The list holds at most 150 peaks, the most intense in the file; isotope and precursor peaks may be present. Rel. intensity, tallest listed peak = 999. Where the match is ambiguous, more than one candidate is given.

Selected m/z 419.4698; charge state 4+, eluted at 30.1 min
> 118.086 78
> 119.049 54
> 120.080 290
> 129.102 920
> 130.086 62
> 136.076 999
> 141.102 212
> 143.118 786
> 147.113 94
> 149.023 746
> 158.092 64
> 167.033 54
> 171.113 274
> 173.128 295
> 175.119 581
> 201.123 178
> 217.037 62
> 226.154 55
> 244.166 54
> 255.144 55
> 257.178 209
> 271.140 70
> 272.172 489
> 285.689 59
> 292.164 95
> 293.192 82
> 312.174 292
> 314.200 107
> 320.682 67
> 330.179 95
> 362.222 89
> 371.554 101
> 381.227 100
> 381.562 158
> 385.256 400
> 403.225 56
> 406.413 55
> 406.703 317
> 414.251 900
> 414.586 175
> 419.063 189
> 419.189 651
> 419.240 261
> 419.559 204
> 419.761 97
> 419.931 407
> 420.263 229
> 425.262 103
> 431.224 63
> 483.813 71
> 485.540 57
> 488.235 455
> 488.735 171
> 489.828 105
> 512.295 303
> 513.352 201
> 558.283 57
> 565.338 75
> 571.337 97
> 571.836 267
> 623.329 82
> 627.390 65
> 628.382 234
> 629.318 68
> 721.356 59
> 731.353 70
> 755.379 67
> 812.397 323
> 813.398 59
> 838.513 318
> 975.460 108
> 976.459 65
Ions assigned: imm Y = 136.076 | a2 = 143.118 | y1 = 175.119 | y8 2+ = 488.235 | y7 = 812.397 | y7 2+ = 406.703 | y4 = 512.295 | y2 = 312.174 | b2 = 171.113 | y8 2+ isotope = 488.735 | y8 = 975.460 | y3 = 425.262 | b5-H2O 2+ = 292.164 | y5-NH3 = 623.329 | y5 2+ = 320.682 | y6 = 755.379 | y8 isotope = 976.459 | y1-NH3 = 158.092 | int SK(gg)T = 431.224 | y7 isotope = 813.398
Top hit: AVSK(gg)TVYGDQSLHR (99%)
PTMs: a diglycine remnant of ubiquitin on K4
Chemical formula: C71H115N23O24
Share of listed intensity explained: 34%
Neutral mass: 1673.850 Da

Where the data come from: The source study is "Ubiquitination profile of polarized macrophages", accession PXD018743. Source species: Mus musculus. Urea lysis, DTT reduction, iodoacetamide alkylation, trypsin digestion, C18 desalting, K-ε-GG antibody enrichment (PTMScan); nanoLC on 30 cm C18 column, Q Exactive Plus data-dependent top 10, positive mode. Recorded for this sample: material: macrophages; treatment: lipopolysaccharide; extract: K-ε-GG ubiquitin remnant peptide enrichment. The sample was digested using trypsin. Fragmentation was carried out by HCD.